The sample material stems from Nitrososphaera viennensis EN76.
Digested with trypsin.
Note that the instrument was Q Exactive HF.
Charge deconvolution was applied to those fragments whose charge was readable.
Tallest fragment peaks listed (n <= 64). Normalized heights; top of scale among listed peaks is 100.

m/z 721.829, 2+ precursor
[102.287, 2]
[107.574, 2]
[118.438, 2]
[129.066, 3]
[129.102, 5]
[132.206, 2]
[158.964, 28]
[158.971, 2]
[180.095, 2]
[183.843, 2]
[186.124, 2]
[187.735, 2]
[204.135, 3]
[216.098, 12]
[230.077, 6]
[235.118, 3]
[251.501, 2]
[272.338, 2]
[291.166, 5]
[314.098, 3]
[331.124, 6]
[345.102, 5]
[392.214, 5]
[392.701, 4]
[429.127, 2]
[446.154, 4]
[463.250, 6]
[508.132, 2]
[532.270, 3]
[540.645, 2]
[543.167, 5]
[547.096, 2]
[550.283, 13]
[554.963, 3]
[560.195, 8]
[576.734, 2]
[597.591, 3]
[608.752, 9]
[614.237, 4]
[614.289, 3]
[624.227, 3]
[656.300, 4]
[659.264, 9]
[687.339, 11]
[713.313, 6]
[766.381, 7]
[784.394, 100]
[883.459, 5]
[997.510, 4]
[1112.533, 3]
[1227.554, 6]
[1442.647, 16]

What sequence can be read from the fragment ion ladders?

Precursor m/z 721.829 at 2+ works out to 1441.643 Da neutral mass.

Starting from water plus a proton (19.018), the y series reads from the C-terminus:
y2 204.135: +185.117 = a gap, perhaps G + K
y3 291.166: +87.031 = S
y4 392.214: +101.048 = T
y5 463.250: +71.036 = A
y6 550.283: +87.033 = S
y7 687.339: +137.056 = H
y8 784.394: +97.055 = P
y9 883.459: +99.065 = V
y10 997.510: +114.051 = N
y11 1112.533: +115.023 = D
y12 1227.554: +115.021 = D
Going from the last y ion to the whole peptide (MH+): 215.10 = a gap, perhaps N + T, or Q + S

b series from the N-terminal end, starting value H+ (1.007):
b2 216.098: +215.091 = a gap, perhaps N + T, or Q + S
b3 331.124: +115.026 = D
b4 446.154: +115.030 = D
b5 560.195: +114.041 = N
b6 659.264: +99.069 = V

Sequence with mass gaps: <gap 215.091>DDNVPHSATS<gap 185.117>.

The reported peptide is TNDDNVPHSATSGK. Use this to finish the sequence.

- TN: calculated 215.091, observed 215.091
- GK: calculated 185.116, observed 185.117
The whole peptide comes to 1441.643 Da, against 1441.643 measured.

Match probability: 0.99
What each peak is: 784.394: y8, 1442.647: precursor, 550.283: y6, 216.098: b2, 687.339: y7, 659.264: b6, 560.195: b5, 766.381: y8-H2O, 331.124: b3, 713.313: precursor-NH3 2+, 463.250: y5, 230.077: int(ND), 1227.554: y12, 291.166: y3, 883.459: y9, 129.102: y1-H2O, 543.167: b5-NH3, 392.214: y4, 345.102: int(NDD), 392.701: y8 2+, 997.510: y10, 446.154: b4, 204.135: y2, 1112.533: y11, 235.118: int(PH), 314.098: b3-NH3, 532.270: y6-H2O, 614.289: y12 2+, 429.127: b4-NH3, 186.124: y2-H2O